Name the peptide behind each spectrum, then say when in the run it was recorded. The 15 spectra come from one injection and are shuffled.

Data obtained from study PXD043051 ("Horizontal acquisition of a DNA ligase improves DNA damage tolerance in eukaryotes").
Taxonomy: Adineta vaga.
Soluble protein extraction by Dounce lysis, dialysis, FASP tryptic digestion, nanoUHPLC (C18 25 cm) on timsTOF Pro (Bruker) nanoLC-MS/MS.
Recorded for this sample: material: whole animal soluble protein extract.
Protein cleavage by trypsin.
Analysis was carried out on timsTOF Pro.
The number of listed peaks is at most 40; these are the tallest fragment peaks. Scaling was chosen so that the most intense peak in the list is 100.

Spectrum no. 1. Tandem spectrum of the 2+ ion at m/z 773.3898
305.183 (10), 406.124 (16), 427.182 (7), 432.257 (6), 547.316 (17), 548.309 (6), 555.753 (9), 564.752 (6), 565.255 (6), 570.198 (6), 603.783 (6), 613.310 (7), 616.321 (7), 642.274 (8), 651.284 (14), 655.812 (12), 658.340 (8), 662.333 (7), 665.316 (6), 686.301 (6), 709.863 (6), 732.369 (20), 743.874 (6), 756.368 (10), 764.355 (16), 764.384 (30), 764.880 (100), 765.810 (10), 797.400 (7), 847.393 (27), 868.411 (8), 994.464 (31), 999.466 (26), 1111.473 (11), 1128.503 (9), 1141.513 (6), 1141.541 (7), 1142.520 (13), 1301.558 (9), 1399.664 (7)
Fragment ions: 305.183: y3; 547.316: y5; 662.333: y6; 616.321: y11^2; 613.310: b5; 999.466: b8; 1128.503: b9; 564.752: b9^2; 1399.664: b12; 1111.473: b9-17; 555.753: b9-18^2; 655.812: b11-18^2; 764.384: precursor-18^2; 764.880: precursor-17^2; 565.255: b9^2 M+1
Sequence: QWQGLRDDELSAK
Probability: 99%
tR = 35.8 min

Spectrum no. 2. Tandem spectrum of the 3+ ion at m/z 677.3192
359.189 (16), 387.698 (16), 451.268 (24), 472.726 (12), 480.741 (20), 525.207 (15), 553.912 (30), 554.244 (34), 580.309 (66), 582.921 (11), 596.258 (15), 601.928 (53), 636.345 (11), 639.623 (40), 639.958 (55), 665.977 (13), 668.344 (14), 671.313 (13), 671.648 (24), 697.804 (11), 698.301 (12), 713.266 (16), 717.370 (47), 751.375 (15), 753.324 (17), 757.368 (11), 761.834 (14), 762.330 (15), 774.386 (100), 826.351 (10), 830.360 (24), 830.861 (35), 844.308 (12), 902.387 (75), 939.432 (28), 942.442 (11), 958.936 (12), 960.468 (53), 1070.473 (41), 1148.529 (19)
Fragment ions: 451.268: y3; 580.309: y4; 717.370: y5; 359.189: y5^2; 774.386: y6; 387.698: y6^2; 960.468: y7; 480.741: y7^2; 1148.529: y9; 697.804: y11^2; 761.834: y12^2; 830.360: y13^2; 582.921: y14^3; 902.387: y15^2; 601.928: y15^3; 958.936: y16^2; 639.623: y16^3; 636.345: b6; 751.375: b7; 939.432: b9; 1070.473: b10; 757.368: y6-17; 942.442: y7-18; 753.324: y12-17^2; 671.313: precursor-18^3; 671.648: precursor-17^3; 639.958: y16^3 M+1; 698.301: y11^2 M+1; 762.330: y12^2 M+1; 830.861: y13^2 M+1
Sequence: LLGSHQDMGMWGHEYIR
Probability: 99%
tR = 49.4 min

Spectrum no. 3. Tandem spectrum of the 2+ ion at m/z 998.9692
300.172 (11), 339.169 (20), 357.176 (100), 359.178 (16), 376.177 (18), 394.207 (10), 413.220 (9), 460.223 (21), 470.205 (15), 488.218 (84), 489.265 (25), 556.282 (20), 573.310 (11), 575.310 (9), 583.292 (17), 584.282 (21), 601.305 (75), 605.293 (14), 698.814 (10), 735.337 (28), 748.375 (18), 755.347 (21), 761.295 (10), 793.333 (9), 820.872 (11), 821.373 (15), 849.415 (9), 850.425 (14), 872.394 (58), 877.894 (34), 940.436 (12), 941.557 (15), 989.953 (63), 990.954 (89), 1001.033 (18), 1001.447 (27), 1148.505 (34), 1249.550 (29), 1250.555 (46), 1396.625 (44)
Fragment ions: 376.177: y4; 489.265: y5; 735.337: y7; 872.394: y8; 1001.447: y9; 1148.505: y10; 1249.550: y11; 1396.625: y12; 698.814: y12^2; 755.347: y13^2; 820.872: y14^2; 877.894: y15^2; 357.176: b3; 488.218: b4; 601.305: b5; 748.375: b6; 849.415: b7; 339.169: b3-18; 470.205: b4-18; 583.292: b5-18; 584.282: b5-17; 460.223: a4; 573.310: a5; 989.953: precursor-18^2; 821.373: y14^2 M+1
Sequence: ELNMIFTFEHMDLDGGK
Probability: 99%
tR = 84.1 min

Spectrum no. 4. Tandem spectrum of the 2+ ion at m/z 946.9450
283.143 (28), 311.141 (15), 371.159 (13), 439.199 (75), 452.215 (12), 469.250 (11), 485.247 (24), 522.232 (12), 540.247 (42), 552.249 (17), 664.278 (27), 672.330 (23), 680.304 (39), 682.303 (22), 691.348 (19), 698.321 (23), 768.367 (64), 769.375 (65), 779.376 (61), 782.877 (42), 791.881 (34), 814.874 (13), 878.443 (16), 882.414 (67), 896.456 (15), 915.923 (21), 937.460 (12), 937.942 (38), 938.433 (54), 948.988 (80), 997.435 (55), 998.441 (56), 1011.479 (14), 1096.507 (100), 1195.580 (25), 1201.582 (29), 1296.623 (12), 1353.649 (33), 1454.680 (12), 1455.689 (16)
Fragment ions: 485.247: y3; 768.367: y6; 882.414: y7; 997.435: y8; 1096.507: y9; 1195.580: y10; 1296.623: y11; 1353.649: y12; 1454.680: y13; 791.881: y14^2; 311.141: b2; 439.199: b3; 540.247: b4; 698.321: b6; 896.456: b8; 1011.479: b9; 782.877: y14-18^2; 522.232: b4-18; 680.304: b6-18; 779.376: b7-18; 878.443: b8-18; 283.143: a2; 937.942: precursor-18^2; 938.433: precursor-17^2; 998.441: y8 M+1; 1455.689: y13 M+1
Sequence: YFQTGTVVDNPADFYR
Probability: 99%
tR = 65.7 min

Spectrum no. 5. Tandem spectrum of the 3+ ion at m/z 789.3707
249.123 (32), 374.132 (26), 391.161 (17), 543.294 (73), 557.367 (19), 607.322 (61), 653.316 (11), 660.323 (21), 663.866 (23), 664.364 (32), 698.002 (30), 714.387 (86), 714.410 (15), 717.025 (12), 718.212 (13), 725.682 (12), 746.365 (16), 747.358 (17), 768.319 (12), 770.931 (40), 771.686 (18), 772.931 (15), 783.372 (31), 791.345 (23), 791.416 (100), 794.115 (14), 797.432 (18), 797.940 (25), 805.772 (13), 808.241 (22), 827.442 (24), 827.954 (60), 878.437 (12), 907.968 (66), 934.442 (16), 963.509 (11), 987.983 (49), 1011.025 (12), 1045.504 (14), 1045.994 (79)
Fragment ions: 557.367: y5; 543.294: y9^2; 607.322: y10^2; 663.866: y11^2; 714.387: y12^2; 770.931: y13^2; 827.954: y14^2; 907.968: y15^2; 987.983: y16^2; 1045.504: y17^2; 374.132: b3-18; 808.241: b6-18; 249.123: a2; 783.372: precursor-18^3; 664.364: y11^2 M+1
Sequence: EFDC(cam)C(cam)NLTLQPC(cam)RDPVITK
Probability: 99%
tR = 55.8 min

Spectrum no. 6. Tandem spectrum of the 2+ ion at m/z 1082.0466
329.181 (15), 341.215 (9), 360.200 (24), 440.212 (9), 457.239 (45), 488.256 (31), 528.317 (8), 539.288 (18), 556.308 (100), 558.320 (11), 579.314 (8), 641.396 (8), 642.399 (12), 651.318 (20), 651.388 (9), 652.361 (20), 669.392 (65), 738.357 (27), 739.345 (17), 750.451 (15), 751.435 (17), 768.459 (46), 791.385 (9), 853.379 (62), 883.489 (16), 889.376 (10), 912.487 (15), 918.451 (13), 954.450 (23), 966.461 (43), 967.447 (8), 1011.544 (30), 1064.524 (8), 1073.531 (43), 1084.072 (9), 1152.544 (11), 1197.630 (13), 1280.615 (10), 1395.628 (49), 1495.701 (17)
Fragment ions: 360.200: y3; 488.256: y4; 651.318: y5; 738.357: y6; 853.379: y7; 966.461: y8; 1152.544: y9; 1395.628: y11; 329.181: b3; 457.239: b4; 556.308: b5; 669.392: b6; 768.459: b7; 883.489: b8; 1011.544: b9; 1197.630: b10; 739.345: y12-17^2; 440.212: b4-17; 651.388: b6-18; 652.361: b6-17; 750.451: b7-18; 751.435: b7-17; 528.317: a5; 641.396: a6; 1073.531: precursor-17^2; 341.215: IQV internal
Sequence: TNIQVLVDQWIDSYQANR
Probability: 99%
tR = 92.5 min

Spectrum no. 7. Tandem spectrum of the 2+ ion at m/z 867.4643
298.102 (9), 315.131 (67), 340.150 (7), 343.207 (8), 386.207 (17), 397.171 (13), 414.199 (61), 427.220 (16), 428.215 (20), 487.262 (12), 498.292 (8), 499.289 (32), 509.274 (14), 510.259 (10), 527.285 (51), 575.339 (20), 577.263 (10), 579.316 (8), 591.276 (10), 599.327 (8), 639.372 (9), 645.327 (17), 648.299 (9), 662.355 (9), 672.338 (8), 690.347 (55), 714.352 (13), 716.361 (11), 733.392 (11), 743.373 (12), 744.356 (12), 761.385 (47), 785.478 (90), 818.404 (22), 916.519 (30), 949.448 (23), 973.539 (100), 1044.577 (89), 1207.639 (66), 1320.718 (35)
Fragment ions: 575.339: y5; 785.478: y7; 916.519: y8; 973.539: y9; 1044.577: y10; 1207.639: y11; 1320.718: y12; 315.131: b3; 414.199: b4; 527.285: b5; 690.347: b6; 761.385: b7; 818.404: b8; 949.448: b9; 298.102: b3-17; 397.171: b4-17; 509.274: b5-18; 510.259: b5-17; 672.338: b6-18; 743.373: b7-18; 744.356: b7-17; 386.207: a4; 499.289: a5; 662.355: a6; 733.392: a7; 427.220: PITD internal; 639.372: PITDVI internal
Sequence: GQEVLYAGMPITDVIK
Probability: 99%
tR = 76.6 min

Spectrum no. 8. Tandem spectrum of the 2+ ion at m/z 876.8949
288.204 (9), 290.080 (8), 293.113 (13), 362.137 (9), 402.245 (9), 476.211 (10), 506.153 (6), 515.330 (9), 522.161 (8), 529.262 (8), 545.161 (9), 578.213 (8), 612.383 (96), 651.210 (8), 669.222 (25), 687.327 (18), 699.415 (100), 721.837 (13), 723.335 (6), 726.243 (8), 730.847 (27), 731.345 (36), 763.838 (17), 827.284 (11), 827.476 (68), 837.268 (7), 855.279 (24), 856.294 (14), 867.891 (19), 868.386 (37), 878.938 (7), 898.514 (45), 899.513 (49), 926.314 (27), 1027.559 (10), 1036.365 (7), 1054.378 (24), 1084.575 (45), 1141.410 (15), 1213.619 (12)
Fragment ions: 288.204: y2; 402.245: y3; 515.330: y4; 612.383: y5; 699.415: y6; 827.476: y7; 898.514: y8; 1027.559: y9; 1084.575: y10; 1213.619: y11; 687.327: y12^2; 730.847: y13^2; 293.113: b2; 669.222: b5; 726.243: b6; 855.279: b7; 926.314: b8; 1054.378: b9; 1141.410: b10; 721.837: y13-18^2; 362.137: b3-18; 522.161: b4-18; 651.210: b5-18; 837.268: b7-18; 1036.365: b9-18; 827.284: a7; 867.891: precursor-18^2; 868.386: precursor-17^2; 290.080: C(cam)E internal; 506.153: ESC(cam)E internal; 731.345: y13^2 M+1; 899.513: y8 M+1
Sequence: YESC(cam)EGEAQSPINIR
Probability: 99%
tR = 38.3 min

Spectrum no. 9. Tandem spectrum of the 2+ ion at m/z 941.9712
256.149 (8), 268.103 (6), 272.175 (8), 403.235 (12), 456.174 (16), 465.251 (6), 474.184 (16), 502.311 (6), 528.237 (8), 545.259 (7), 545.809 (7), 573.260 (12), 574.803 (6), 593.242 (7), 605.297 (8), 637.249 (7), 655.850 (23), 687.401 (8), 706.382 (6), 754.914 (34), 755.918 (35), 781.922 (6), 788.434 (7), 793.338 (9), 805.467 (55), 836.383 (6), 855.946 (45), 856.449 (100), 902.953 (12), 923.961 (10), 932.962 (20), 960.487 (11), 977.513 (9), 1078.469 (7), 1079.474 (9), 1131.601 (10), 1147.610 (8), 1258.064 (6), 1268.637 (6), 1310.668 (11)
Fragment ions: 272.175: y2; 805.467: y6; 977.513: y8; 545.809: y9^2; 1147.610: y10; 1310.668: y11; 655.850: y11^2; 754.914: y13^2; 855.946: y15^2; 474.184: b5; 573.260: b6; 793.338: b8; 1078.469: b11; 687.401: y5-17; 788.434: y6-17; 960.487: y8-17; 456.174: b5-18; 545.259: a6; 932.962: precursor-18^2; 1079.474: b11 M+1
Sequence: GDSDVVYGLGDTIYRPR
Probability: 99%
tR = 57.6 min

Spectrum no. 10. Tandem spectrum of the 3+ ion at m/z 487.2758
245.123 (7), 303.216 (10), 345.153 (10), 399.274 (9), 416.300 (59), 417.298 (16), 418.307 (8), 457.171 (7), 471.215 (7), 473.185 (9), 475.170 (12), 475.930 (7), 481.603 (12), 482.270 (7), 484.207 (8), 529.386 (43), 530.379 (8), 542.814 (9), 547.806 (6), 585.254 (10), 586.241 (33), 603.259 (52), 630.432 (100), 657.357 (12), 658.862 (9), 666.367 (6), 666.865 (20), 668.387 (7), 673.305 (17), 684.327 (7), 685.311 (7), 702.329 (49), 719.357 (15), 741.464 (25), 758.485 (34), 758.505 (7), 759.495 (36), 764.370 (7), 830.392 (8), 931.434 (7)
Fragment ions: 303.216: y2; 416.300: y3; 529.386: y4; 630.432: y5; 758.485: y6; 666.367: y11^2; 603.259: b5; 702.329: b6; 830.392: b7; 931.434: b8; 399.274: y3-17; 741.464: y6-17; 542.814: y9-17^2; 657.357: y11-18^2; 471.215: b4-17; 585.254: b5-18; 586.241: b5-17; 684.327: b6-18; 685.311: b6-17; 481.603: precursor-17^3; 475.170: TEED internal
Sequence: KTEEDVQTILKR
Probability: 99%
tR = 24.6 min

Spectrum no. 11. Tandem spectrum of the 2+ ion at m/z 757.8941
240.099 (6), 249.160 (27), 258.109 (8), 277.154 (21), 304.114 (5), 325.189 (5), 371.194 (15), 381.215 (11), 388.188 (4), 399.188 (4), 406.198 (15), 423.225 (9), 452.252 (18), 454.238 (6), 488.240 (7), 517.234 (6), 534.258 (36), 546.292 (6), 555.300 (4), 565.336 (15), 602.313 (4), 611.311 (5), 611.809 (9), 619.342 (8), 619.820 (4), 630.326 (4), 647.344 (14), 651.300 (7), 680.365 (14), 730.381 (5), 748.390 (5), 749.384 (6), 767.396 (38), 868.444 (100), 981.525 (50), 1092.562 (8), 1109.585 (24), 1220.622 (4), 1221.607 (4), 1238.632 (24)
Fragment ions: 381.215: y3; 452.252: y4; 565.336: y5; 680.365: y6; 767.396: y7; 868.444: y8; 981.525: y9; 1109.585: y10; 555.300: y10^2; 1238.632: y11; 619.820: y11^2; 277.154: b2; 406.198: b3; 534.258: b4; 647.344: b5; 748.390: b6; 1092.562: y10-17; 546.292: y10-18^2; 1220.622: y11-18; 1221.607: y11-17; 611.311: y11-17^2; 388.188: b3-18; 517.234: b4-17; 730.381: b6-18; 249.160: a2; 749.384: precursor-17^2; 240.099: EQ-18 internal; 258.109: EQ internal; 304.114: TSD internal; 371.194: IEQ internal
Sequence: YIEQITSDIAYAK
Probability: 99%
tR = 60.9 min

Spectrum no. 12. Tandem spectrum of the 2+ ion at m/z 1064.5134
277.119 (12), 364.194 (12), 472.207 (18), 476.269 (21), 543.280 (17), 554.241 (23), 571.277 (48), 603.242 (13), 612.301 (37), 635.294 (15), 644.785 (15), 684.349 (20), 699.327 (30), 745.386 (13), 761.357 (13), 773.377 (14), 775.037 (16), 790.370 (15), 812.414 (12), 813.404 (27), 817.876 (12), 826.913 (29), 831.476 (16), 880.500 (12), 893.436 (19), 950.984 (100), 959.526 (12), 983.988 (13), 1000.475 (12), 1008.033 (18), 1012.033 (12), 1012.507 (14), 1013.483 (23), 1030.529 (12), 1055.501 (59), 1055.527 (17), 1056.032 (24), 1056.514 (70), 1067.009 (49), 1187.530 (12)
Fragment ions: 612.301: y6; 699.327: y7; 812.414: y8; 1187.530: y11; 893.436: y16^2; 472.207: b4; 571.277: b5; 684.349: b6; 813.404: b7; 1056.514: b9; 554.241: b5-17; 543.280: a5; 1055.501: precursor-18^2
Sequence: ENVEVLEKDEMLSGFSSSK
Probability: 98%
tR = 59.6 min

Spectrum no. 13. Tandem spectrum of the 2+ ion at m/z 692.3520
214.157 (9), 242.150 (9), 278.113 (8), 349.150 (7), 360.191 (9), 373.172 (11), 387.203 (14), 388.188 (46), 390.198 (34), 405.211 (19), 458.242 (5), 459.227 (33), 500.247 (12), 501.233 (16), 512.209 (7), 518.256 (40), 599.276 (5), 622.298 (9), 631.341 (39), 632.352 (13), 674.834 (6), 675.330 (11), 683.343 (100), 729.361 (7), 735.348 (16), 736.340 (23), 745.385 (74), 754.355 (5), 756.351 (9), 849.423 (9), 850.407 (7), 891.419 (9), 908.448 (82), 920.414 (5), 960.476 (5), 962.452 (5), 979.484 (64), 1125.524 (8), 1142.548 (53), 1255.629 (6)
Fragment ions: 390.198: y3; 518.256: y4; 631.341: y5; 745.385: y6; 908.448: y7; 979.484: y8; 1142.548: y9; 1255.629: y10; 242.150: b2; 405.211: b3; 373.172: y3-17; 500.247: y4-18; 501.233: y4-17; 891.419: y7-17; 962.452: y8-17; 1125.524: y9-17; 387.203: b3-18; 388.188: b3-17; 458.242: b4-18; 459.227: b4-17; 735.348: b6-18; 214.157: a2; 683.343: precursor-18^2; 278.113: YN internal; 349.150: AYN internal
Sequence: QLYAYNIQNEK
Probability: 99%
tR = 34.2 min

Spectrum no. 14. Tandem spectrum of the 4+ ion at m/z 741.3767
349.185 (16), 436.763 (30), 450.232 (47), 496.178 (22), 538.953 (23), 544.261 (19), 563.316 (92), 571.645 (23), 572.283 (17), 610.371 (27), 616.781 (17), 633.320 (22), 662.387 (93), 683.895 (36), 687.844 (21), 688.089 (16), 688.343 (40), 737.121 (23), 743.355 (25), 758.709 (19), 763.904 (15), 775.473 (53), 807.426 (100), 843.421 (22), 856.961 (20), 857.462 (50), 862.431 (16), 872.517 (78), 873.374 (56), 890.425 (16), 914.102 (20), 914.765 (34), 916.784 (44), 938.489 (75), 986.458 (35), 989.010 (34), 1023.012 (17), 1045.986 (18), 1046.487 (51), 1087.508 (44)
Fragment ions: 349.185: y3; 450.232: y4; 563.316: y5; 662.387: y6; 775.473: y7; 872.517: y8; 436.763: y8^2; 683.895: y12^2; 763.904: y13^2; 807.426: y14^2; 856.961: y15^2; 571.645: y15^3; 938.489: y16^2; 989.010: y17^2; 843.421: y22^3; 862.431: y23^3; 916.784: y24^3; 687.844: y24^4; 572.283: b5; 873.374: b8; 986.458: b9; 1087.508: b10; 544.261: b10^2; 1045.986: b18^2; 616.781: b11-18^2; 737.121: precursor-17^4; 688.089: y24^4 M+1; 688.343: y24^4 M+2
Sequence: TLYGHDGELTYVSC(cam)HQTKPLVITSSR
Probability: 99%
tR = 45.2 min

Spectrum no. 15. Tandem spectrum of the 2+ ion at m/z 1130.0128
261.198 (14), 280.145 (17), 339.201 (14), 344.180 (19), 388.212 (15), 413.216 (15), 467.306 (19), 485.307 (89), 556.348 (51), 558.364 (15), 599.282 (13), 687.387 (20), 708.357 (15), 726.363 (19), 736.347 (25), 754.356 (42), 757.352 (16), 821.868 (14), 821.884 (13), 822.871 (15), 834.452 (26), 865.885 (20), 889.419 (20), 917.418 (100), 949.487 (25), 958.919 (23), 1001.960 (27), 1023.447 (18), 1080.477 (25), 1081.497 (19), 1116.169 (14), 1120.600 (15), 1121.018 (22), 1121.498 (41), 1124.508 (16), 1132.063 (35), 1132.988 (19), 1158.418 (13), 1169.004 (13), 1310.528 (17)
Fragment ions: 485.307: y4; 556.348: y5; 687.387: y6; 834.452: y7; 949.487: y8; 821.868: y13^2; 344.180: b3; 754.356: b6; 917.418: b7; 1080.477: b8; 1310.528: b10; 599.282: b5-18; 736.347: b6-18; 726.363: a6; 889.419: a7; 1121.018: precursor-18^2; 1121.498: precursor-17^2; 339.201: PQL internal
Sequence: ITEWSHYYDDDFMAPQLK
Probability: 99%
tR = 69.9 min